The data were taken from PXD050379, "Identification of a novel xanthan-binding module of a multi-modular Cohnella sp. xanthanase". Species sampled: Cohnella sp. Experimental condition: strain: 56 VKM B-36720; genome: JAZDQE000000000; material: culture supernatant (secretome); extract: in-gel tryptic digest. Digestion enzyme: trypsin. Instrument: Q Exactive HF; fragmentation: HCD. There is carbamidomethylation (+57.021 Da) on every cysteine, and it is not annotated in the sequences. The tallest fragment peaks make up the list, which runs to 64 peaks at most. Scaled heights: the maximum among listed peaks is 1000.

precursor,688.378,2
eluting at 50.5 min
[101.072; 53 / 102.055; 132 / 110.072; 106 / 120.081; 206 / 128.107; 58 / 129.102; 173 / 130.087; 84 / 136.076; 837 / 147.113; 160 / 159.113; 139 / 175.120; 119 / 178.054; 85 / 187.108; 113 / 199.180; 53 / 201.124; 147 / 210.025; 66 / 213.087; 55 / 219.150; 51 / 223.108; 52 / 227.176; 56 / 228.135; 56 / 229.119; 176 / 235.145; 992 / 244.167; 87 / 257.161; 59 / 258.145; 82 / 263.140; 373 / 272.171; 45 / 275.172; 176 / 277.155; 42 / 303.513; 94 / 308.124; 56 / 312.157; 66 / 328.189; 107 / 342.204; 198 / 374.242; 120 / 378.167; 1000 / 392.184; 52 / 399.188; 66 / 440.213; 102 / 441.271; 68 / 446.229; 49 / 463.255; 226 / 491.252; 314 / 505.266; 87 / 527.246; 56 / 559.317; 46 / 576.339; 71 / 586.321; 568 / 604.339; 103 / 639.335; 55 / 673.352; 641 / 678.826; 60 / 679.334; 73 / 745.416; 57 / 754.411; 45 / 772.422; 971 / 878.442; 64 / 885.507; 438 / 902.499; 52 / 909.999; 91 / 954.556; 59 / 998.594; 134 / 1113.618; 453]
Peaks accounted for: 147.11 = y1; 275.17 = y2; 374.24 = y3; 586.32 = y5; 673.35 = y6; 772.42 = y7; 885.51 = y8; 998.59 = y9; 1113.62 = y10; 263.14 = b2; 378.17 = b3; 491.25 = b4; 604.34 = b5; 129.10 = y1-H2O; 130.09 = y1-NH3; 257.16 = y2-H2O; 258.15 = y2-NH3; 754.41 = y7-H2O; 235.15 = a2; 463.26 = a4; 576.34 = a5; 159.11 = VS-CO internal; 187.11 = VS internal; 199.18 = LI-CO internal; 201.12 = DL-CO internal; 213.09 = PD internal; 227.18 = LI internal; 228.14 = VQ internal; 229.12 = DL internal; 312.16 = PDV internal; 328.19 = VDL internal; 342.20 = DLI internal; 399.19 = VSPD internal; 440.21 = PDVQ internal; 441.27 = VDLI internal; 101.07 = Imm-Q; 136.08 = Imm-Y
Matches:
- YVDLIVSPDVQK, 0.99
Modifications: none
Molecular formula: C63H102N14O20
Share of listed intensity explained: 83%
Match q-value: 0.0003
Residues whose order the peaks leave open: Y1-V2, P8-D9